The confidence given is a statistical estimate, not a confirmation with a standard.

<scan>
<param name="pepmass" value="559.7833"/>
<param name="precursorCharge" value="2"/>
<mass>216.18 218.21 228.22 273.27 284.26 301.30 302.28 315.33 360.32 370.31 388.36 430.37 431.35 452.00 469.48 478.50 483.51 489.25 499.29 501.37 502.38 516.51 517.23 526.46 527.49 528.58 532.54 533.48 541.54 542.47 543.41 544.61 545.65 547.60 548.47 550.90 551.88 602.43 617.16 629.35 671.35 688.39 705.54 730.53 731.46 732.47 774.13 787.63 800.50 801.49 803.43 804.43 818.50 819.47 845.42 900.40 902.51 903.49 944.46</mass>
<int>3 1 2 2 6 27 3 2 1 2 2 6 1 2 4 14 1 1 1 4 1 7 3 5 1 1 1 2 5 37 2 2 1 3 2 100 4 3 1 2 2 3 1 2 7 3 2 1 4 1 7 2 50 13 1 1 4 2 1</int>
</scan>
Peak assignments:
* 501.37 = y4
* 602.43 = y5 +T
* 731.46 = y6 +E
* 818.50 = y7 +S
* 478.50 = y8^2 +H
* 301.30 = b2 +YH
* 517.23 = b4 +SE
* 800.50 = y7-H2O
* 273.27 = a2
* 550.90 = precursor-H2O^2
* 502.38 = y4 isotope
* 819.47 = y7 isotope
Candidates, best first: {"YHSETNIVR": 0.99}
Elemental formula: C48H75N15O16
Theoretical neutral mass: 1117.5516 Da
Precursor error: +0.4 ppm
Matched intensity: 61%
Order taken from the database: N6-R9

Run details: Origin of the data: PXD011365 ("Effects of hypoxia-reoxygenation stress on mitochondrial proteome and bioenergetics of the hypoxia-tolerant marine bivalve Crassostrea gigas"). In terms of species, the sample is from Magallana gigas. Conditions of this sample: material: gill mitochondria; extract: phosphoprotein-enriched mitochondrial proteins. Peptides were produced with trypsin as the protease. Low-resolution MS/MS; allow 0.5 m/z on fragment masses.